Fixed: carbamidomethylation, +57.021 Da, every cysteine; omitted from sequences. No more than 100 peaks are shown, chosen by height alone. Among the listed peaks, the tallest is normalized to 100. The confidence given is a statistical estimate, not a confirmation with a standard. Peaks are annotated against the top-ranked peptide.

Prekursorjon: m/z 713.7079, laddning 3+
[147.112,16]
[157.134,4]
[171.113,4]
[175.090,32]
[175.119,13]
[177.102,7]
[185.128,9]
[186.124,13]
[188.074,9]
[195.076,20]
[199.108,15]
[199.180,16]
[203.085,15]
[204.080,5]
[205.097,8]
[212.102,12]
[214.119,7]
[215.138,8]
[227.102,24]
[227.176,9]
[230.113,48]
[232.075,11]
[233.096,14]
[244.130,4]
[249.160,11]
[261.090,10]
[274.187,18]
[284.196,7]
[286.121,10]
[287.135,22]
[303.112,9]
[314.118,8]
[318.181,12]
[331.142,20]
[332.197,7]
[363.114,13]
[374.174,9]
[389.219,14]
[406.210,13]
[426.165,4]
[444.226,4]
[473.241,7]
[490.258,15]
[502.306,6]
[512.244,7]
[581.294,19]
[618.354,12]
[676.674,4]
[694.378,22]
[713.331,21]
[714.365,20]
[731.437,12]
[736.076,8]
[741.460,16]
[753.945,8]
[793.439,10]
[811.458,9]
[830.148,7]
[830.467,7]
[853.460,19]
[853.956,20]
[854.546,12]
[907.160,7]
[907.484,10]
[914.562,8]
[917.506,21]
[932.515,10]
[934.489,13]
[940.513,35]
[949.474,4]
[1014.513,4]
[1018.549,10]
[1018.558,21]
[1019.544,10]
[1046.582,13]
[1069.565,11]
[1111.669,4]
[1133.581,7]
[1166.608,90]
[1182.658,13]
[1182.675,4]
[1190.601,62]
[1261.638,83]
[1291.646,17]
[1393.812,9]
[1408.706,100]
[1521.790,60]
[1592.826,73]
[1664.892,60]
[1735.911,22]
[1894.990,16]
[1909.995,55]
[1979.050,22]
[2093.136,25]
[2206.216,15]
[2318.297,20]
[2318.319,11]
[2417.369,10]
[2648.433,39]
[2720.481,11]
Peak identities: y1 = 175.119; y2 = 274.187; y4 = 490.258; y5 = 618.354; y6 = 731.437; y8 = 917.506; y9 = 1018.549; y10 = 1133.581; y11 = 1190.601; y12 = 1261.638; y13 = 1408.706; y14 = 1521.790; y15 = 1592.826; y16^2+ = 853.460; y18 = 1909.995; b2 = 230.113; b3 = 287.135; y4-17 = 473.241; b2-18 = 212.102; int(GFL) = 318.181; int(FLA) = 332.197; int(GFLA) = 389.219; y16^2+ 13C = 853.956; y9 13C = 1019.544
Possible sequences:
1. TQGFLALFAGDTGEIKSEVR (confidence 99%)
Calculated monoisotopic mass: 2138.1008 Da | Precursor error: +0.5 ppm | Intensity explained: 40% | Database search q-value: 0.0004 | Source protein: RuvB-like helicase (NEMVEDRAFT_v1g243663, A7S8Z2) | Position in protein: 378-397

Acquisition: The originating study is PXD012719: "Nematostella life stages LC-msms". Source species: Nematostella vectensis. Protease: trypsin. MS used: Q Exactive. Peaks come from MaxQuant's processed lists, in which most multiply charged fragments are given as 1+.